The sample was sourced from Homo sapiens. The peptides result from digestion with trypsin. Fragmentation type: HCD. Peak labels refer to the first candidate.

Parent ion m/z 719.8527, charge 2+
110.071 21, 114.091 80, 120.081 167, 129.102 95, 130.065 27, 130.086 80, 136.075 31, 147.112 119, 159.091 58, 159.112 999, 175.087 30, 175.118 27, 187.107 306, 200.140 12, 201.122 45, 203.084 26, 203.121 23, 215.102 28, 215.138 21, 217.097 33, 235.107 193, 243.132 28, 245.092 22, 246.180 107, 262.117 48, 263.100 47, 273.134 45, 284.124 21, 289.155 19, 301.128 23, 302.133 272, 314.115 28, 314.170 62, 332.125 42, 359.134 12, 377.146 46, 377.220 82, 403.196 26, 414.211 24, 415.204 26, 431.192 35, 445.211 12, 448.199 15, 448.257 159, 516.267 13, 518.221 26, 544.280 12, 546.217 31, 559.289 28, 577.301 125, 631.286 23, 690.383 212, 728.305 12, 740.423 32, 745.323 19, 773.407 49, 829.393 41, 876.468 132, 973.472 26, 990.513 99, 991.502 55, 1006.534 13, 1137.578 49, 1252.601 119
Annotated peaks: y1 = 147.112 | y2 = 246.180 | y3 = 377.220 | y4 = 448.257 | y5 = 577.301 | y6 = 690.383 | y7 = 876.468 | y8 = 990.513 | y9 = 1137.578 | y10 = 1252.601 | b2 = 187.107 | b3 = 302.133 | y1-H2O = 129.102 | y1-NH3 = 130.086 | y8-NH3 = 973.472 | b3-H2O = 284.124 | b4-H2O = 431.192 | b5-NH3 = 546.217 | a2 = 159.112 | int. AM = 203.084 | int. VD = 215.102 | int. LQ(deam)-CO = 215.138 | int. DF-CO = 235.107 | int. LQ(deam) = 243.132 | int. FN = 262.117 | int. DF = 263.100 | int. NW-CO = 273.134 | int. NW = 301.128 | int. LQ(deam)A = 314.170 | int. Q(deam)AM = 332.125 | int. DFN = 377.146 | int. NWL = 414.211 | int. LQ(deam)AM = 445.211 | int. FNW = 448.199 | imm F = 120.081 | imm W = 159.091
ID: SVDFNWLQ(deam)AMVK
Conf.: 0.99
Mods: deamidation on Q8; Formula: C66H99N15O19S; Theoretical neutral mass: 1437.6962 Da; Error: -3.7 ppm; Explained intensity: 83%; Bond coverage: 10 of 11; Source protein: Lactosylceramide alpha-2,3-sialyltransferase (ST3GAL5, Q9UNP4); Residues: 268-279; Order not shown by the fragments: S1-V2